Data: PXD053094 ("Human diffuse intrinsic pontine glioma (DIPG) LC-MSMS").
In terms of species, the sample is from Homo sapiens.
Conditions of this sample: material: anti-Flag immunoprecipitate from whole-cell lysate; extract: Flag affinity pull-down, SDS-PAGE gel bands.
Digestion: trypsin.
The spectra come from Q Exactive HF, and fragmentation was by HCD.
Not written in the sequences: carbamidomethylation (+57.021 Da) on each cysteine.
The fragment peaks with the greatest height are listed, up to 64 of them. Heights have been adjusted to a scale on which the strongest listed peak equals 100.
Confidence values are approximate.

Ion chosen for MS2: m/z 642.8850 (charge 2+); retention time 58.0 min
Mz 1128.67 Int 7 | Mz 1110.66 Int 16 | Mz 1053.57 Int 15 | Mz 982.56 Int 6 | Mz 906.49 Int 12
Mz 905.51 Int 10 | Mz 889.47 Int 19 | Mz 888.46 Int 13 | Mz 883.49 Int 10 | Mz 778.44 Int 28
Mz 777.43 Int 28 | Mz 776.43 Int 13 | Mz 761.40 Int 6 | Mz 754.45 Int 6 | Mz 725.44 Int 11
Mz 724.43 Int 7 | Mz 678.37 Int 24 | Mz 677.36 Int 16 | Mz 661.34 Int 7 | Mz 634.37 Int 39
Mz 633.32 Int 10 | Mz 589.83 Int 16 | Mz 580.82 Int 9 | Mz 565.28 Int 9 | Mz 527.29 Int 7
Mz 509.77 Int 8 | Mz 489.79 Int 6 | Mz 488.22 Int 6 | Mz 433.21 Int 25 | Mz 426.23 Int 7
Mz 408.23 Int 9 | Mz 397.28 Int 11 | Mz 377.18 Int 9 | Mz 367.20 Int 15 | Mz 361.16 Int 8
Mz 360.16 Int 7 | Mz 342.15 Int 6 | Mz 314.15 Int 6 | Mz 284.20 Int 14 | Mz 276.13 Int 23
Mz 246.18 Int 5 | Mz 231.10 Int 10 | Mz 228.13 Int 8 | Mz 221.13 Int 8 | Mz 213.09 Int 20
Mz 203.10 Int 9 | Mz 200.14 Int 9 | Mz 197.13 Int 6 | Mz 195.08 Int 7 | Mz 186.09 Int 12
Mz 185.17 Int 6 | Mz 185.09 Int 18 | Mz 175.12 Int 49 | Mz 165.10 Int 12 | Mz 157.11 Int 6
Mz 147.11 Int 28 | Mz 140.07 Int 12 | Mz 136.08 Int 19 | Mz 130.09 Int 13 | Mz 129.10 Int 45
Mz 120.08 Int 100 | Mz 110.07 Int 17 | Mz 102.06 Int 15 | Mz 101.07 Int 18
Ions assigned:
y1 +R	175.12
y9	1128.67
b6	754.45
b7 +E	883.49
b8 +V	982.56
b9 +K	1110.66
y1-H2O	157.11
precursor-NH3++	634.37
immonium E	102.06
Leading candidate: RIELLEEVKR
Reliability: 90%
Formula: C56H101N17O17; Bonds covered: 5 of 9; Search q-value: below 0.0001; Observed mass: 1283.755 Da; Residues whose order the peaks leave open: I2-E6